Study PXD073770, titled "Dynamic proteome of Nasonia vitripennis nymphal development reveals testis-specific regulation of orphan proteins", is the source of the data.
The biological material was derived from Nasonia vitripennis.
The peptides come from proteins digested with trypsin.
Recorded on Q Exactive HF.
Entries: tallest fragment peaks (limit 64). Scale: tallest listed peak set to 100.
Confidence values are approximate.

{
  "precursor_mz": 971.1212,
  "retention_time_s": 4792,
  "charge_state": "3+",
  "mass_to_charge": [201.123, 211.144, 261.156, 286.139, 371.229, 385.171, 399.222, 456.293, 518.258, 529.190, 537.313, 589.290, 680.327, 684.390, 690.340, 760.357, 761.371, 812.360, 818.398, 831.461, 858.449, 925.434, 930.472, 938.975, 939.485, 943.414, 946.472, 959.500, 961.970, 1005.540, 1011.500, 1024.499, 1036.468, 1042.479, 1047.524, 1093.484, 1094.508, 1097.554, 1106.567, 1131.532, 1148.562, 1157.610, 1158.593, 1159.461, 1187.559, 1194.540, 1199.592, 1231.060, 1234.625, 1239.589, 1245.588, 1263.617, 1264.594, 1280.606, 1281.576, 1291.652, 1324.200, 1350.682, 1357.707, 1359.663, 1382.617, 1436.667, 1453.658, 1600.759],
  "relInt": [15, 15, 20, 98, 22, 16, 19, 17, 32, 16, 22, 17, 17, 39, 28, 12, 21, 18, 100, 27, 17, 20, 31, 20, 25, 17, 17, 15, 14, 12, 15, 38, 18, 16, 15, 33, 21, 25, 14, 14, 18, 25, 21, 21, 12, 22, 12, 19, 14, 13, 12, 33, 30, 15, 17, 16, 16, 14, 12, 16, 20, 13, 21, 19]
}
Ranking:
- AVDLPTADFVENSVATSTGW(+31.99)GATAGAENK (very likely, 90%)
Chemical formula: C124H191N33O48
Theoretical neutral mass: 2910.3519 Da
Cleavages seen: 16 of 28
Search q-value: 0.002
Protein match: Peptidase S1 domain-containing protein (100114610, A0A7M7IQW6)
Residues: 140-168
Measured neutral mass: 2910.342 Da
Matched peaks:
261.156 → y2
286.139 → b3
371.229 → a4
385.171 → int PTAD
399.222 → b4
518.258 → y5
589.290 → y6
690.340 → y7
761.371 → y8
818.398 → y9
930.472 → b9
1011.500 → b10-18
1036.468 → y10
1093.484 → y11
1194.540 → y12
1281.576 → y13
1359.663 → b13
1382.617 → y14
1453.658 → y15